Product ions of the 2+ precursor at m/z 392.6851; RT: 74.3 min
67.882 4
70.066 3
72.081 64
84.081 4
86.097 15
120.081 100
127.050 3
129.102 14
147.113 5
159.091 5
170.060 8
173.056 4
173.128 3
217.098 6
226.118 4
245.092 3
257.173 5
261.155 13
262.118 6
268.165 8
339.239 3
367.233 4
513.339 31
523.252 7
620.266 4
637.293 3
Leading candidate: FNSGMTK
Probability: 95%
Calculated mass: 783.3585 Da | Explained intensity: 44% | Cleavages seen: 3 of 6 | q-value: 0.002 | Protein's organism: Pseudomonas putida | Observed mass: 783.356 Da
Fragment ions:
84.081: imm. K-NH3
120.081: imm. F
129.102: y1-H2O
147.113: y1
245.092: b2-NH3
262.118: b2
523.252: y5
620.266: y6-NH3
637.293: y6

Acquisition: organism=Pseudomonas putida KT2440. Digest: trypsin. What were the spectra measured on? LTQ Orbitrap XL.